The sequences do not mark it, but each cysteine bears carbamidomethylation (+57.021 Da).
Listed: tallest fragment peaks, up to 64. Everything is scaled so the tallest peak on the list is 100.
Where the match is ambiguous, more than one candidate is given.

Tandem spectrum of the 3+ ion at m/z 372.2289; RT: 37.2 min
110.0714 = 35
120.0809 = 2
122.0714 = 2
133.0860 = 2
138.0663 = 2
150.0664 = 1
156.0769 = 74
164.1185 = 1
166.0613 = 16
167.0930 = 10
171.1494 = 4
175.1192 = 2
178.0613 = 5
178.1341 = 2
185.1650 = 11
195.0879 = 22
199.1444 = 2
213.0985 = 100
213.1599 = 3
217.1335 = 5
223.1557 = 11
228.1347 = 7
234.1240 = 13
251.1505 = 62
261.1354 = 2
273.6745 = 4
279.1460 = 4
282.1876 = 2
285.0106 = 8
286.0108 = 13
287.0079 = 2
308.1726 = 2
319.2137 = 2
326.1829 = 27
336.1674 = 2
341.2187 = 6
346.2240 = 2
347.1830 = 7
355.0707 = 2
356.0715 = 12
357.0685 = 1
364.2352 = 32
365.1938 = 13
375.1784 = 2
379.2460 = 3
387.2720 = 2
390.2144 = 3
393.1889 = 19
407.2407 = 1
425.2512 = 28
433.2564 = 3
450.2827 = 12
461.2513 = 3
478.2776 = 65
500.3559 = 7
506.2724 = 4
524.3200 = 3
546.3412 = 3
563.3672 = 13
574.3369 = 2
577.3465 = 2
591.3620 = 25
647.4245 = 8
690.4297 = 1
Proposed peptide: IHINIVVIGH
How sure: secure
Formula: C52H87N15O12
Matched intensity: 76%
Cleavages seen: 8 of 9
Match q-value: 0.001
Termini: one end was not made by the enzyme
Ion assignments:
110.0714 imm H
138.0663 y1-H2O
156.0769 y1
171.1494 internal VV-CO
185.1650 internal IV-CO
195.0879 y2-H2O
199.1444 internal VV
213.0985 y2
213.1599 internal IV
223.1557 a2
228.1347 internal IN
251.1505 b2
308.1726 y3-H2O
326.1829 y3
341.2187 internal INI
346.2240 b3-H2O
364.2352 b3
365.1938 internal HIN
407.2407 y4-H2O
425.2512 y4
450.2827 a4
461.2513 b4-NH3
478.2776 b4
524.3200 y5
563.3672 a5
574.3369 b5-NH3
591.3620 b5
690.4297 b6

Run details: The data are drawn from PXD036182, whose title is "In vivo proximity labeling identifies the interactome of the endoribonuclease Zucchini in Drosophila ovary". The sample was obtained from Drosophila melanogaster. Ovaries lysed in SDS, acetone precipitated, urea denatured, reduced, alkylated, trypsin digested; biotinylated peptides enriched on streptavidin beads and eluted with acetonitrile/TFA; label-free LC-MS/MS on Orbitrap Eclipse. Experimental condition: material: ovary; genotype: transgenic Zucchini-TurboID; treatment: bait: Zucchini-TurboID; extract: streptavidin-enriched biotinylated peptides. The digesting enzyme was trypsin. The fragmentation method was HCD, and the measurements were made on Orbitrap Eclipse.